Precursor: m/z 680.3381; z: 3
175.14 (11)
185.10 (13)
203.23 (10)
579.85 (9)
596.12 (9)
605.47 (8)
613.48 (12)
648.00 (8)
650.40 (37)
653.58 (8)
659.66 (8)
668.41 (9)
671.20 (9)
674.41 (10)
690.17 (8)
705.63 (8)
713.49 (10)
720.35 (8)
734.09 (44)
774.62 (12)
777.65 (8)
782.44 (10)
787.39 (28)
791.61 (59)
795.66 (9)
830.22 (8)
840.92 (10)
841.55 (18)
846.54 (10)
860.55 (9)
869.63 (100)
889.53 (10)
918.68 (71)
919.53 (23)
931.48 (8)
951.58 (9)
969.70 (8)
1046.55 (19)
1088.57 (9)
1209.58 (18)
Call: TTVGVDGSLYKMHPQYSR
Confidence: confident, 99%
PTMs: none
Theoretical neutral mass: 2037.9942 Da
Cleavages seen: 13 of 17
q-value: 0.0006
Protein match: hexokinase (LOC110086784, A0A6J0UWE8)
Position in protein: 408-425
Taxon: Pogona vitticeps
Peak identities: 175.14 y1, 650.40 y5, 787.39 y6, 1046.55 y8, 1209.58 y9, 605.47 y9++, 705.63 y11++, 734.09 y12++, 791.61 y13++, 840.92 y14++, 869.63 y15++, 969.70 y17++, 203.23 b2, 889.53 b16++, 782.44 y13-H2O++, 860.55 y15-H2O++, 185.10 b2-H2O, 918.68 y16++ or y7, 674.41 p-H2O+++

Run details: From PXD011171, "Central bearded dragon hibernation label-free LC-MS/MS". The origin of the sample is Pogona vitticeps. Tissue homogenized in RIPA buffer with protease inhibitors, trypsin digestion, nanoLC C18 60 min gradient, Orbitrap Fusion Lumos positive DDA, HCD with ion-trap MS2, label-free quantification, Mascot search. Proteolytic enzyme: trypsin. What were the spectra measured on? Orbitrap Fusion Lumos. Low-resolution MS/MS; allow 0.5 m/z on fragment masses.